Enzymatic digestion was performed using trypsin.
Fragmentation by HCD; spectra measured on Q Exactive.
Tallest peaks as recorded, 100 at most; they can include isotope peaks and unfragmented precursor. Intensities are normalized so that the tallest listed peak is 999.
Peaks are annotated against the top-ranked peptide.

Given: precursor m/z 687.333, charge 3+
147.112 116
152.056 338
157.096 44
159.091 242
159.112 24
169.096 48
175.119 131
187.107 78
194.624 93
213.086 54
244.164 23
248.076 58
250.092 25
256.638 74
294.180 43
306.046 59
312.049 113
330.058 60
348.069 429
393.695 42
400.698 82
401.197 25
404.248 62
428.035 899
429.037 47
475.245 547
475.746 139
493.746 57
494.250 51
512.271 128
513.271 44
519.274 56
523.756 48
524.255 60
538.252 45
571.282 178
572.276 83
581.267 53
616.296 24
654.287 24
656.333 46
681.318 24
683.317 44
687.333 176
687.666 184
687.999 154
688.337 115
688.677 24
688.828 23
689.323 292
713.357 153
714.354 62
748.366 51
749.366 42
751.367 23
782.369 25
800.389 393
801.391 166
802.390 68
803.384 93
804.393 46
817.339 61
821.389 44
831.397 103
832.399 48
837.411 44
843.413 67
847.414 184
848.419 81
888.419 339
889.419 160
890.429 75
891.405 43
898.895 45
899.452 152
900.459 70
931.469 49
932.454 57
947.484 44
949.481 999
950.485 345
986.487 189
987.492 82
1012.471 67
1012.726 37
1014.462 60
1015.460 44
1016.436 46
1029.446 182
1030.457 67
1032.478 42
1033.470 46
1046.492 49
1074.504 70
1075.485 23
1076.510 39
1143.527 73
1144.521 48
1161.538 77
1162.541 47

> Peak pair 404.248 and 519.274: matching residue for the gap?
The spacing of 115.026 matches aspartate (D), whose residue mass is 115.027.

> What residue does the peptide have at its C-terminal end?
That is lysine (K).

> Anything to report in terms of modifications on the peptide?
No.

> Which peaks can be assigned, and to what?
- y1, 147.112
- y4, 404.248
- y5, 519.274
- y6, 656.333
- y7, 713.357
- y8, 800.389
- y8^2+, 400.698
- y9, 899.452
- y10, 986.487
- y10^2+, 493.746
- b5, 571.282
- b7, 831.397
- b8, 888.419
- b9, 1074.504
- b10, 1161.538
- b10^2+, 581.267
- y8-18, 782.369
- b10-18, 1143.527
- b17-18^2+, 898.895
- a2, 187.107
- precursor-18^3+, 681.318
- precursor^3+, 687.333
- W immonium, 159.091
- y8^2+ isotope, 401.197
- y10^2+ isotope, 494.250
- precursor^3+ isotope, 687.666
- precursor^3+ 2nd isotope, 687.999
- precursor^3+ 3rd isotope, 688.337
- y7 isotope, 714.354
- y8 isotope, 801.391
- y8 2nd isotope, 802.390
- b7 isotope, 832.399
- b8 isotope, 889.419
- b8 2nd isotope, 890.429
- y9 isotope, 900.459
- y10 isotope, 987.492
- b10-18 isotope, 1144.521
- b10 isotope, 1162.541

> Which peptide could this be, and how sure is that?
VDRAEPYGWSVSGHDGTVK
Conf.: 99%

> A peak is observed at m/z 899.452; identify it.
Ion: y9. m/z: 899.452. Corresponds to the last 9 residues (VSGHDGTVK), charge 1+.